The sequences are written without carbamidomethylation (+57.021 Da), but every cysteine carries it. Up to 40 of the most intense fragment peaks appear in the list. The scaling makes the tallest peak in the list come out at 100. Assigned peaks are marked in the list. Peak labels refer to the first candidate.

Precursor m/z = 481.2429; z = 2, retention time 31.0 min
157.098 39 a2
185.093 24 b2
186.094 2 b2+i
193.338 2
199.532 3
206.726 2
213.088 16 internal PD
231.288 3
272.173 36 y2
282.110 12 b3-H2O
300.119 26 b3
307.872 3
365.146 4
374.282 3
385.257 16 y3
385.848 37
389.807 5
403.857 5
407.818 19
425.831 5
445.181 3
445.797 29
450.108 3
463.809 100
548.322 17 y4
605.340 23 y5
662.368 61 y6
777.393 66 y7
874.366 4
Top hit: SPDGGYIPR [near certain, 99%]
Modifications: none
Mass error: +4.9 ppm
Matched intensity: 59%
Bond coverage: 6 of 8
Protein: Thioredoxin domain-containing protein 12 (TXNDC12, O95881)
Measured neutral mass: 960.471 Da
Order not fixed by the main ion series: S1-P2, P8-R9

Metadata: Source organism: Homo sapiens. Spectra were acquired by HCD fragmentation.